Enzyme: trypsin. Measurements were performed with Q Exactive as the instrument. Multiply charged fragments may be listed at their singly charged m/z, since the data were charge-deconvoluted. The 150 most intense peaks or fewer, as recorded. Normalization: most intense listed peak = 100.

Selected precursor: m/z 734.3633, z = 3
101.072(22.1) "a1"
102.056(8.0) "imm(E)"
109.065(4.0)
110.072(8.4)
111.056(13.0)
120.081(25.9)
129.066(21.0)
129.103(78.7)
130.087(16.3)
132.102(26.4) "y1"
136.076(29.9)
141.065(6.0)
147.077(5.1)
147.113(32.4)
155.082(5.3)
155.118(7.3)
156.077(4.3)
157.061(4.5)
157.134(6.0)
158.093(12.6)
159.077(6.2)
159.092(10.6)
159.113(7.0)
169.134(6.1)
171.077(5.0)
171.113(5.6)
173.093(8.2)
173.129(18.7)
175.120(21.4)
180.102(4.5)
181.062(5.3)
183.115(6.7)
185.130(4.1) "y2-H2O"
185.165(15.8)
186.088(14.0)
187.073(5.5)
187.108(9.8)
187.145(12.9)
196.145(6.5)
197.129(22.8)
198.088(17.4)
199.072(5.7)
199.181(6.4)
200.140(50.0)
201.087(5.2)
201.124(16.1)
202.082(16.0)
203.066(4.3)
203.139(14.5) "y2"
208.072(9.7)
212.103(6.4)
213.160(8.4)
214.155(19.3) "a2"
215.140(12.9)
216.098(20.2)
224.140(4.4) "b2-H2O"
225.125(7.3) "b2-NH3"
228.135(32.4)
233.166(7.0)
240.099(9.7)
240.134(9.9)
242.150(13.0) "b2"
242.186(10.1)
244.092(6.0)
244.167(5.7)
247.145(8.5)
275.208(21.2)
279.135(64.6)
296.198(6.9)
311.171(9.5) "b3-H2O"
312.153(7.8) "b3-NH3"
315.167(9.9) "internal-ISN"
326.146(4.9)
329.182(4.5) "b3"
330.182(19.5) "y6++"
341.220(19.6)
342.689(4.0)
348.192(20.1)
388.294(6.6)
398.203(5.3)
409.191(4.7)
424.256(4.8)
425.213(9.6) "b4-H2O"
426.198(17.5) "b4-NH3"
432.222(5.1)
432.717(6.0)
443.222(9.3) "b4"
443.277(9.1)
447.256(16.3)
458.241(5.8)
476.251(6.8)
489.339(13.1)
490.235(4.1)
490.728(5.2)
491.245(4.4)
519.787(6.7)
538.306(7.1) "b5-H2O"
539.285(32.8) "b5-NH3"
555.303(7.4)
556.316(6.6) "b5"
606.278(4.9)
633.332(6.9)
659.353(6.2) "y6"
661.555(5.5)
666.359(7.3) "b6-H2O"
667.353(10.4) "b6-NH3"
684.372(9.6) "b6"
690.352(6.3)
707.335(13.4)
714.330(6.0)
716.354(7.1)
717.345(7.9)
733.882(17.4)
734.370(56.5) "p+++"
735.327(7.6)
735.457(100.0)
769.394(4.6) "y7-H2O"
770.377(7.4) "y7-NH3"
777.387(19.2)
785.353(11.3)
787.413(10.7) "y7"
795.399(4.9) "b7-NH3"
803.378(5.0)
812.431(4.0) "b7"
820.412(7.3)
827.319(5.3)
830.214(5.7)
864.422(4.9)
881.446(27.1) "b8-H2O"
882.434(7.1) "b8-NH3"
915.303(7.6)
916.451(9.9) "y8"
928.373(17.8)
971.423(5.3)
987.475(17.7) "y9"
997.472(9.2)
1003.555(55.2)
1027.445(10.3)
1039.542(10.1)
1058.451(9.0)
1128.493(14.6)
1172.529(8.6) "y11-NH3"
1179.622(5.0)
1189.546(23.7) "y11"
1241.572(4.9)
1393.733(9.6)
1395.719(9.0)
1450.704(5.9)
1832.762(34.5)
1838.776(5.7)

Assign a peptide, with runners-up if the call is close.
QISNLQQSISDAEQRGENAL (99%)